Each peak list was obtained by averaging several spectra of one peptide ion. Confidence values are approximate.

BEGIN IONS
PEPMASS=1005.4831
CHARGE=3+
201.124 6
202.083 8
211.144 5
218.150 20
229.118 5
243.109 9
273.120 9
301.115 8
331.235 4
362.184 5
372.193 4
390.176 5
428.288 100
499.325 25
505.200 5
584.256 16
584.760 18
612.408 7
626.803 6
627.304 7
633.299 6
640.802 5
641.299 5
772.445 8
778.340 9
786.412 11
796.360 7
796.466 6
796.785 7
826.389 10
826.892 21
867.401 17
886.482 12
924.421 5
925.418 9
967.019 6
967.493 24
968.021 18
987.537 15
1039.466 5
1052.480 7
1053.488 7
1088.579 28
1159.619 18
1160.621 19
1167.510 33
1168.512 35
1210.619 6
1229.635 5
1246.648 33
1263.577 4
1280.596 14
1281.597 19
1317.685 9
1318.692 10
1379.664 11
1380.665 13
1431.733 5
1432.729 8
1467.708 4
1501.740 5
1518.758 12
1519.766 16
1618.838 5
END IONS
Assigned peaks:
218.150	y2
331.235	y3
428.288	y4
499.325	y5
612.408	y6
772.445	y7
886.482	y8
987.537	y9
1088.579	y10
243.109	b3
390.176	b4
505.200	b5
633.299	b6
796.360	b7
867.401	b8
924.421	b9
1052.480	b10
1167.510	b11
584.256	b11^2
1280.596	b12
640.802	b12^2
1379.664	b13
201.124	y2-NH3
1263.577	b12-NH3
362.184	a4
211.144	internal-PL
229.118	internal-DI
301.115	internal-GQD
584.760	b11^2+i
641.299	b12^2+i
1053.488	b10+i
1168.512	b11+i
1281.597	b12+i
1380.665	b13+i
Assignment: GANFDKYAGQDIVSN(+28.03)ASC(+57.02)TTNC(+57.02)LAPLAK
ID confidence: 0.99
Calculated monoisotopic mass: 3013.4274 Da | Source protein: Glyceraldehyde-3-phosphate dehydrogenase A (gapA, P0A9B2) | Species: Escherichia coli | Stretches of unproven order: G1-N3, S14-C18, A27-K28

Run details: Sample organism: Escherichia coli. For these spectra the fragmentation method was HCD.